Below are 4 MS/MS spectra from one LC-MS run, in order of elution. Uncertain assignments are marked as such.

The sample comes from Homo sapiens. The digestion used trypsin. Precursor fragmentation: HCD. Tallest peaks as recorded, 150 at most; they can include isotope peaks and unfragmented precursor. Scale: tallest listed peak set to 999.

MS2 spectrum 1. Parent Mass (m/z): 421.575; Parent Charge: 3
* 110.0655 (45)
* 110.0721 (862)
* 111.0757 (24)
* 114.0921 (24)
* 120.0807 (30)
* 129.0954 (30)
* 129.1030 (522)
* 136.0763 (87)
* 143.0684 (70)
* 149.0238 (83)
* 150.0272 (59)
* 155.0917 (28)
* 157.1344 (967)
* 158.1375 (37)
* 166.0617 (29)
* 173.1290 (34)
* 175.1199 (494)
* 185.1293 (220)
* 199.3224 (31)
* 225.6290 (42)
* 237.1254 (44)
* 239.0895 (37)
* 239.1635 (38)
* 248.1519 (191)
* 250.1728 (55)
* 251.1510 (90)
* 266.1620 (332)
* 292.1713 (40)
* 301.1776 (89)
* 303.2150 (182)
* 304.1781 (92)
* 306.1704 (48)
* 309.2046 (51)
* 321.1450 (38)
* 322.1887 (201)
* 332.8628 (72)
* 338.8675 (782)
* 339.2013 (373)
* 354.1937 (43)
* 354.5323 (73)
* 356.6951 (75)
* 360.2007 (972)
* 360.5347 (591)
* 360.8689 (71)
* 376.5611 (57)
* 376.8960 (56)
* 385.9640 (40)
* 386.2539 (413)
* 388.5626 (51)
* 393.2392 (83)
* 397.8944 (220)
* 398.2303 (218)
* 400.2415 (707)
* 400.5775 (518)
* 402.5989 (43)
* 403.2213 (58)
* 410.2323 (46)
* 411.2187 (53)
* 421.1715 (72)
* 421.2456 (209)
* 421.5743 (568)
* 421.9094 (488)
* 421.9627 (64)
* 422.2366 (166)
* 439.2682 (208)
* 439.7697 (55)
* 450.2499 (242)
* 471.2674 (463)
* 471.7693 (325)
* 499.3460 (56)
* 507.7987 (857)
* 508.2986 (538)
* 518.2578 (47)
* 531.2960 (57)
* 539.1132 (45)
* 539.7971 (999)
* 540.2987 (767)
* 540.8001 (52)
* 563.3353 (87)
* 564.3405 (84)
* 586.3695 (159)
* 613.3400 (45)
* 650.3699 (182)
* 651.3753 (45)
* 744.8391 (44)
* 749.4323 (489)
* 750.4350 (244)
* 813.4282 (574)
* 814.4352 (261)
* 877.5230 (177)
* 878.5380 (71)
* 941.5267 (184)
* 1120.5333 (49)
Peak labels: 110.0721 (immonium H), 111.0757 (immonium H isotope), 136.0763 (immonium Y), 157.1344 (a2), 158.1375 (a2 isotope), 175.1199 (y1), 185.1293 (b2), 225.6290 (y3 2+), 251.1510 (internal LH), 266.1620 (internal HK), 303.2150 (y2), 304.1781 (b3-H2O), 322.1887 (b3), 360.2007 (y8 3+), 360.5347 (y8 3+ isotope), 360.8689 (y8 3+ 2nd isotope), 386.2539 (y3-CH4SO), 397.8944 (y9 3+), 398.2303 (y9 3+ isotope), 400.2415 (precursor-CH4SO 3+), 400.5775 (precursor-CH4SO 3+ isotope), 421.5743 (precursor 3+), 421.9094 (precursor 3+ isotope), 439.2682 (y7-CH4SO 2+), 439.7697 (y7-CH4SO 2+ isotope), 450.2499 (y3), 471.2674 (y7 2+), 471.7693 (y7 2+ isotope), 507.7987 (y8-CH4SO 2+), 508.2986 (y8-CH4SO 2+ isotope), 539.7971 (y8 2+), 540.2987 (y8 2+ isotope), 540.8001 (y8 2+ 2nd isotope), 563.3353 (y4), 586.3695 (y5-CH4SO), 650.3699 (y5), 651.3753 (y5 isotope), 749.4323 (y6-CH4SO), 750.4350 (y6-CH4SO isotope), 813.4282 (y6), 814.4352 (y6 isotope), 877.5230 (y7-CH4SO), 941.5267 (y7)
Putative peptide: ALHKYSLM(ox)KR
Certainty: 99%
Source protein: Sorting nexin-8 (SNX8, Q9Y5X2); Location: 345-354; Observed mass: 1261.703 Da

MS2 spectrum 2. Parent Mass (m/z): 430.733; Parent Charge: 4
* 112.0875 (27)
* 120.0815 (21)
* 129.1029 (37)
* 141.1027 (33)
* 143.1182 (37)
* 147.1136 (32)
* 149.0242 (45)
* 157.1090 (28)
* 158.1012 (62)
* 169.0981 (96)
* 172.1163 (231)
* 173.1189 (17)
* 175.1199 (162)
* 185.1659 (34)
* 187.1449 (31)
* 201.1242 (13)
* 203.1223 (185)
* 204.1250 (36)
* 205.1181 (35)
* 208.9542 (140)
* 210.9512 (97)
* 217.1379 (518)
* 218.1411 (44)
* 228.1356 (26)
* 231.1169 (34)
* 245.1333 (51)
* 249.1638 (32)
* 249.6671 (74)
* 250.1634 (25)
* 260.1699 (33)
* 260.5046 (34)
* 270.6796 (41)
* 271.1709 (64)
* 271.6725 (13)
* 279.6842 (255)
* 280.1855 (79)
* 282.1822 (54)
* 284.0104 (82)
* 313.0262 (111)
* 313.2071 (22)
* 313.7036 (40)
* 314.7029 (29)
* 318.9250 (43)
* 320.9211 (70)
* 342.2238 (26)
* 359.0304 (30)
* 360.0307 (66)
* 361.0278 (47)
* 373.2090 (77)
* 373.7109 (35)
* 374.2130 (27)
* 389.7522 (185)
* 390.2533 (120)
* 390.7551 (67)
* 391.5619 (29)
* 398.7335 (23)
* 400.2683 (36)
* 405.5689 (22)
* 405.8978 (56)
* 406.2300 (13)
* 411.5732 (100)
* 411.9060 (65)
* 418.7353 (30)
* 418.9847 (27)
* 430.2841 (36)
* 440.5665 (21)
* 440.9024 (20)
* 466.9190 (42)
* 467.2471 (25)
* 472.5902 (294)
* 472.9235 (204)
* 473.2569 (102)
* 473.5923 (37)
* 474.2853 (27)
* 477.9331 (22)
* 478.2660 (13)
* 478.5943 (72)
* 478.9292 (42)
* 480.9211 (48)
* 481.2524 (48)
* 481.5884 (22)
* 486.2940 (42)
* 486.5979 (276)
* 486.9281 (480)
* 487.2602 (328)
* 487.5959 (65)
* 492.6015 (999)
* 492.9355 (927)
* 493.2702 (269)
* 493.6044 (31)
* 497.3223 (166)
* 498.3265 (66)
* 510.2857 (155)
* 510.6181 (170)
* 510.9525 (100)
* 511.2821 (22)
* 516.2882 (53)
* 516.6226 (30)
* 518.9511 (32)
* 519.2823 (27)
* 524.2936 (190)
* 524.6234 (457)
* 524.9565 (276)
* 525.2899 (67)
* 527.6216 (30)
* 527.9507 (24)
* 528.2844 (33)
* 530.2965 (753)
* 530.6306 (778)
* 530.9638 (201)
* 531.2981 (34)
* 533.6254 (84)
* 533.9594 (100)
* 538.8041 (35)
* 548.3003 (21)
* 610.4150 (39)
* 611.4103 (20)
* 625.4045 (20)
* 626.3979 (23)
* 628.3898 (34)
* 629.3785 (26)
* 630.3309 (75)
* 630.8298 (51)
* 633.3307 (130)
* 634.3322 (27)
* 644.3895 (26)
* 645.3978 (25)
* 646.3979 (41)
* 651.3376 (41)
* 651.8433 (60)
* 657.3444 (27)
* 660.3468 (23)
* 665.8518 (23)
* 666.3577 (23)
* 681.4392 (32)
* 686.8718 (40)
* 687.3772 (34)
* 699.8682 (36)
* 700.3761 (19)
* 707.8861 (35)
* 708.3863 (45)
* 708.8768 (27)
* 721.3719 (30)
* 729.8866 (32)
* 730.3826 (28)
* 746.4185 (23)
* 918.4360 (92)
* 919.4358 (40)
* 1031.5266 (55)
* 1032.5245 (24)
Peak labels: 112.0875 (immonium R-NH3), 120.0815 (immonium F), 157.1090 (y1-H2O), 175.1199 (y1), 217.1379 (a2), 218.1411 (a2 isotope), 245.1333 (b2), 271.1709 (y4-NH3 2+), 271.6725 (y4-NH3 2+ isotope), 279.6842 (y4 2+), 280.1855 (y4 2+ isotope), 411.5732 (y9 3+), 411.9060 (y9 3+ isotope), 474.2853 (y7 2+), 492.6015 (y12 3+), 492.9355 (y12 3+ isotope), 493.2702 (y12 3+ 2nd isotope), 493.6044 (y12 3+ 3rd isotope), 530.2965 (y13 3+), 530.6306 (y13 3+ isotope), 530.9638 (y13 3+ 2nd isotope), 531.2981 (y13 3+ 3rd isotope), 538.8041 (y8 2+), 665.8518 (y10-NH3 2+), 666.3577 (y10-NH3 2+ isotope), 729.8866 (y12-NH3 2+), 730.3826 (y12-NH3 2+ isotope)
Putative peptide: MLGADREFIEARRR
Certainty: 95%
Source protein: Sorting nexin-8 (SNX8, Q9Y5X2); Location: 137-150; Observed mass: 1718.903 Da

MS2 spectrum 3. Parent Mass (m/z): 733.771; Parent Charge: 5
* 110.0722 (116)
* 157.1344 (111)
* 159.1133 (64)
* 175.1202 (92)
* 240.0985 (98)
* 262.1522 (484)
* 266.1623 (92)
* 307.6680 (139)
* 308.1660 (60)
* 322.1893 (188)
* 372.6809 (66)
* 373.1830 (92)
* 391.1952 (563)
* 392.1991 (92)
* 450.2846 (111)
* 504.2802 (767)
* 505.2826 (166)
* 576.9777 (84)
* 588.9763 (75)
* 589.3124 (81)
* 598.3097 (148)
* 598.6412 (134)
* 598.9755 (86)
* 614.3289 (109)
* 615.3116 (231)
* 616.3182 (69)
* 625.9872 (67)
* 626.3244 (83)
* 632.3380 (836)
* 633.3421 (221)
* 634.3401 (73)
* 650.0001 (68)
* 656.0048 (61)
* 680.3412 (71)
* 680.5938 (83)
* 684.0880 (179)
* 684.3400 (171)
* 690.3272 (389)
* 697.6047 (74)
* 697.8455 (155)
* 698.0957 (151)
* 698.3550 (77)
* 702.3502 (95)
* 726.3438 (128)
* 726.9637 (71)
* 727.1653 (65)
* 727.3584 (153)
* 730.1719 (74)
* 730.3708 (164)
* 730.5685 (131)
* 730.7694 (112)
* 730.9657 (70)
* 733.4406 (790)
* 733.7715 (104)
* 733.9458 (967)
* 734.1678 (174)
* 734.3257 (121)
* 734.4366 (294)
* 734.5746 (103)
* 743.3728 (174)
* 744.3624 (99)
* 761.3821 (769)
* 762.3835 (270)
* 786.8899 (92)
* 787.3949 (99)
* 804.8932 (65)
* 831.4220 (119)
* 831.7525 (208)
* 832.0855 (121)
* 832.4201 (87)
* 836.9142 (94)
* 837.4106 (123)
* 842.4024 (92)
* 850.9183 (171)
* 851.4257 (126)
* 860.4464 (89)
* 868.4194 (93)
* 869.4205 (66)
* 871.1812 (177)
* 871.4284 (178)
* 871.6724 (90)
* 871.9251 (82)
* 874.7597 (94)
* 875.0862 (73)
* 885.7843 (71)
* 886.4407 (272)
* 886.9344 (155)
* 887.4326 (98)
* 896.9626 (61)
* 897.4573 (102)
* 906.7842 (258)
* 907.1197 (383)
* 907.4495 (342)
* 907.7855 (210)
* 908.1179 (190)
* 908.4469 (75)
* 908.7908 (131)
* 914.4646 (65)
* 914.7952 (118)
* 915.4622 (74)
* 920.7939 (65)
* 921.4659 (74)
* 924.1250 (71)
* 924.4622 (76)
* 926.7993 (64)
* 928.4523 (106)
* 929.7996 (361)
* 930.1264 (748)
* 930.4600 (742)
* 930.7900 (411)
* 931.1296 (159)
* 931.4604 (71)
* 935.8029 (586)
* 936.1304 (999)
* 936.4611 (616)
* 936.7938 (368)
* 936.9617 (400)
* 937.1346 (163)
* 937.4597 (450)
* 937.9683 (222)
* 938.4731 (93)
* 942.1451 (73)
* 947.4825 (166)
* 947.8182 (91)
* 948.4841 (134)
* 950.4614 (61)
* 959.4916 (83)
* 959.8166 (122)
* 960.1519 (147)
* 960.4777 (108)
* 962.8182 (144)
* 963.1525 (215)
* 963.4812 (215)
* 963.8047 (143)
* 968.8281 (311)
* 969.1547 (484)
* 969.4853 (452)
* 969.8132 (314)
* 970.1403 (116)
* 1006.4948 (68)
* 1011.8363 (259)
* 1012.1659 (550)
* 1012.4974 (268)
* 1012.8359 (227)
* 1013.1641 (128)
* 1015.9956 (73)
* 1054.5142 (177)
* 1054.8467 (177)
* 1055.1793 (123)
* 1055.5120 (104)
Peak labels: 110.0722 (immonium H), 157.1344 (a2), 175.1202 (y1), 262.1522 (y2), 266.1623 (internal HK), 307.6680 (y5-H2O 2+), 322.1893 (b3), 372.6809 (y6-NH3 2+), 373.1830 (y3-H2O), 391.1952 (y3), 392.1991 (y3 isotope), 450.2846 (b4), 504.2802 (y4), 505.2826 (y4 isotope), 598.3097 (b15 3+), 598.6412 (b15 3+ isotope), 598.9755 (b15 3+ 2nd isotope), 614.3289 (y5-H2O), 615.3116 (y5-NH3), 616.3182 (y5-NH3 isotope), 632.3380 (y5), 633.3421 (y5 isotope), 634.3401 (y5 2nd isotope), 730.1719 (precursor-H2O 5+), 730.3708 (precursor-NH3 5+), 730.5685 (precursor-NH3 5+ isotope), 730.7694 (precursor-NH3 5+ 2nd isotope), 730.9657 (precursor-NH3 5+ 3rd isotope), 733.7715 (precursor 5+), 743.3728 (y6-H2O), 744.3624 (y6-NH3), 761.3821 (y6), 762.3835 (y6 isotope), 786.8899 (y13 2+), 787.3949 (y13 2+ isotope), 831.4220 (b21 3+), 831.7525 (b21 3+ isotope), 832.0855 (b21 3+ 2nd isotope), 832.4201 (b21 3+ 3rd isotope), 842.4024 (y14-NH3 2+), 850.9183 (y14 2+), 851.4257 (y14 2+ isotope), 860.4464 (y7), 886.4407 (y15 2+), 886.9344 (y15 2+ isotope), 887.4326 (y15 2+ 2nd isotope), 896.9626 (b15 2+), 897.4573 (b15 2+ isotope), 906.7842 (b23 3+), 907.1197 (b23 3+ isotope), 907.4495 (b23 3+ 2nd isotope), 907.7855 (b23 3+ 3rd isotope), 928.4523 (y16-NH3 2+), 935.8029 (b24 3+), 936.1304 (b24 3+ isotope), 936.4611 (b24 3+ 2nd isotope), 936.7938 (b24 3+ 3rd isotope), 947.4825 (y8), 948.4841 (y8 isotope), 968.8281 (b25 3+), 969.1547 (b25 3+ isotope), 969.4853 (b25 3+ 2nd isotope), 969.8132 (b25 3+ 3rd isotope), 1011.8363 (b26 3+), 1012.1659 (b26 3+ isotope), 1012.4974 (b26 3+ 2nd isotope), 1012.8359 (b26 3+ 3rd isotope), 1015.9956 (y18 2+), 1054.5142 (b27 3+), 1054.8467 (b27 3+ isotope), 1055.1793 (b27 3+ 2nd isotope), 1055.5120 (b27 3+ 3rd isotope)
Putative peptide: ALHKYSLMKRQMM(ox)SATAQNREPESVEQLESR
Certainty: 40%
Competing matches: ALHKYSLMKRQM(ox)MSATAQNREPESVEQLESR (30%); ALHKYSLM(ox)KRQMMSATAQNREPESVEQLESR (25%)
The site of the modification is ambiguous.
Source protein: Sorting nexin-8 (SNX8, Q9Y5X2); Location: 345-375; Observed mass: 3663.819 Da

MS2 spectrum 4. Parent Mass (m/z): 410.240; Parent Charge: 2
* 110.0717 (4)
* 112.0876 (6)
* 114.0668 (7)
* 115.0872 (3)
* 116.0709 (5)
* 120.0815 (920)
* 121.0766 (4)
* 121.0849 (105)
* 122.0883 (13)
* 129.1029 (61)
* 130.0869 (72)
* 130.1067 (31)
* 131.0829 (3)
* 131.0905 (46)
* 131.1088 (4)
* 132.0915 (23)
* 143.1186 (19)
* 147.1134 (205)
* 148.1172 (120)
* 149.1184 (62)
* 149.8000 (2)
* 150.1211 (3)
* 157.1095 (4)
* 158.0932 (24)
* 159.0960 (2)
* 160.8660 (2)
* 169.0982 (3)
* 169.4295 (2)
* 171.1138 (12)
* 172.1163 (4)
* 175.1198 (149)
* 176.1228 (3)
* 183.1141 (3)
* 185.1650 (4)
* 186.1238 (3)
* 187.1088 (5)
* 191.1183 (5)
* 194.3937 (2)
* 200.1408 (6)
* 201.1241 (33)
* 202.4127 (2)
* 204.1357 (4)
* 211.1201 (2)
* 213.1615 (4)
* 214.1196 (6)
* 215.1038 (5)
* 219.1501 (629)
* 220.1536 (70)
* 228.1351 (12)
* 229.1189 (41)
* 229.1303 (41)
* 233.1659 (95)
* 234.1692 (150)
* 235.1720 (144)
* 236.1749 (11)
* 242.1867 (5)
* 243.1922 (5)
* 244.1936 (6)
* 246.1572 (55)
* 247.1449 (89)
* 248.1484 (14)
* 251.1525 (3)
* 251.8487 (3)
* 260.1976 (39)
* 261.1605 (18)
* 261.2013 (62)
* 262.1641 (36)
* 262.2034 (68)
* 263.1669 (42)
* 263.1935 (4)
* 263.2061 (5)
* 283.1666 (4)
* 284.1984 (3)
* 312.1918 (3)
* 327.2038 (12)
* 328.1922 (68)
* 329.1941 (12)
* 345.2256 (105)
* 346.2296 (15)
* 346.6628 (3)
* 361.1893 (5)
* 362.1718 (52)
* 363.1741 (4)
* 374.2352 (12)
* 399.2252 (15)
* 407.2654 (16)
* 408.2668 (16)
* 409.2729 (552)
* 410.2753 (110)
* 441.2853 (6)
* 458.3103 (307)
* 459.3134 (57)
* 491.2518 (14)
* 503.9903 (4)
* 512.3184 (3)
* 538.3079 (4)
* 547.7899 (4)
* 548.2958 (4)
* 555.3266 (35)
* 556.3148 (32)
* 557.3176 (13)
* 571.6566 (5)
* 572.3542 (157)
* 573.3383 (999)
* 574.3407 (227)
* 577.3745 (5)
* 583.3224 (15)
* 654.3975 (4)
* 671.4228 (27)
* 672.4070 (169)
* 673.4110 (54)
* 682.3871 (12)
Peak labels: 112.0876 (immonium R-NH3), 120.0815 (immonium F), 121.0849 (immonium F isotope), 122.0883 (immonium F 2nd isotope), 143.1186 (internal VA-CO), 157.1095 (y1-H2O), 158.0932 (y1-NH3), 159.0960 (y1-NH3 isotope), 171.1138 (internal VA), 172.1163 (internal VA isotope), 175.1198 (y1), 176.1228 (y1 isotope), 185.1650 (internal LV-CO), 187.1088 (internal VN(deam)-CO), 201.1241 (internal N(deam)L-CO), 213.1615 (internal LV), 215.1038 (internal VN(deam)), 219.1501 (a2), 220.1536 (a2 isotope), 229.1189 (internal N(deam)L), 246.1572 (y2), 247.1449 (b2), 248.1484 (b2 isotope), 284.1984 (internal LVA), 328.1922 (y6-NH3 2+), 345.2256 (y3), 346.2296 (y3 isotope), 362.1718 (b3), 363.1741 (b3 isotope), 399.2252 (internal N(deam)LVA), 441.2853 (y4-NH3), 458.3103 (y4), 459.3134 (y4 isotope), 556.3148 (b5-H2O), 557.3176 (b5-H2O isotope), 573.3383 (y5), 574.3407 (y5 isotope), 672.4070 (y6), 673.4110 (y6 isotope)
Putative peptide: FVN(deam)LVAR
Certainty: 90%
Source protein: Sorting nexin-8 (SNX8, Q9Y5X2); Location: 155-161; Observed mass: 818.465 Da